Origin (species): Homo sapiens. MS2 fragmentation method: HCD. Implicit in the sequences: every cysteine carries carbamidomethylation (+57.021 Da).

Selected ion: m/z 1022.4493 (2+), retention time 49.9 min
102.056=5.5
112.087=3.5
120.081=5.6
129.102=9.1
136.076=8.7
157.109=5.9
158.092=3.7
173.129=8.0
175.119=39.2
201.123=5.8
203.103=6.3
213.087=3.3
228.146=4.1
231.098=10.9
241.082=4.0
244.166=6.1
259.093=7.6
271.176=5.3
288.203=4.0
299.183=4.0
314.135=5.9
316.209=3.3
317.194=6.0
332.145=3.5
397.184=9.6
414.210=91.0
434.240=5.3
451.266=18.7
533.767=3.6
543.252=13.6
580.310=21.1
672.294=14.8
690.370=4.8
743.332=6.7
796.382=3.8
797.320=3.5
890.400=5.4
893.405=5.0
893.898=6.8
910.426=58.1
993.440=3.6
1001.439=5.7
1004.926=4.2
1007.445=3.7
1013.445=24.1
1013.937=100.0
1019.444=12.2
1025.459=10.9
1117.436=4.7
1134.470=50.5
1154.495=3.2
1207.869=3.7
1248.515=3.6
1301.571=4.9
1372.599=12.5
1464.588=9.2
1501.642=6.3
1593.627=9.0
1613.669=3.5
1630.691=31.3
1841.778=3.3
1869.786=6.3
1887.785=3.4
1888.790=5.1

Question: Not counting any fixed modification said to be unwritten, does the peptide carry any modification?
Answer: No reportable modification.

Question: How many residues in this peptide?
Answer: Residues: 17.

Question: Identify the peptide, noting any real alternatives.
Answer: RAADEEAFEDNSEEYIR 99%

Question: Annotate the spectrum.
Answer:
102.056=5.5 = Imm-E
112.087=3.5 = Imm-R-NH3
120.081=5.6 = Imm-F
129.102=9.1 = unassigned
136.076=8.7 = Imm-Y
157.109=5.9 = y1-H2O
158.092=3.7 = y1-NH3
173.129=8.0 = unassigned
175.119=39.2 = y1
201.123=5.8 = unassigned
203.103=6.3 = unassigned
213.087=3.3 = unassigned
228.146=4.1 = b2
231.098=10.9 = internal EE-CO
241.082=4.0 = internal EE-H2O
244.166=6.1 = unassigned
259.093=7.6 = internal EE
271.176=5.3 = y2-NH3
288.203=4.0 = y2
299.183=4.0 = b3
314.135=5.9 = unassigned
316.209=3.3 = unassigned
317.194=6.0 = unassigned
332.145=3.5 = unassigned
397.184=9.6 = b4-NH3
414.210=91.0 = b4
434.240=5.3 = y3-NH3
451.266=18.7 = y3
533.767=3.6 = unassigned
543.252=13.6 = b5
580.310=21.1 = y4
672.294=14.8 = b6
690.370=4.8 = unassigned
743.332=6.7 = b7
796.382=3.8 = y6
797.320=3.5 = b14²⁺
890.400=5.4 = b8
893.405=5.0 = y7-NH3
893.898=6.8 = unassigned
910.426=58.1 = y7
993.440=3.6 = unassigned
1001.439=5.7 = b9-H2O
1004.926=4.2 = unassigned
1007.445=3.7 = y8-H2O
1013.445=24.1 = prec-H2O²⁺
1013.937=100.0 = prec-NH3²⁺
1019.444=12.2 = b9
1025.459=10.9 = y8
1117.436=4.7 = b10-NH3
1134.470=50.5 = b10
1154.495=3.2 = y9
1207.869=3.7 = unassigned
1248.515=3.6 = b11
1301.571=4.9 = y10
1372.599=12.5 = y11
1464.588=9.2 = b13
1501.642=6.3 = y12
1593.627=9.0 = b14
1613.669=3.5 = y13-NH3
1630.691=31.3 = y13
1841.778=3.3 = a16
1869.786=6.3 = b16
1887.785=3.4 = y16
1888.790=5.1 = y16 isotope

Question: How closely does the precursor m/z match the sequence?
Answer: Calc. m/z 1022.4481, error +1.1 ppm.

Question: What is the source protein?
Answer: Exportin-2 (CSE1L, P55060), residues 355 to 371.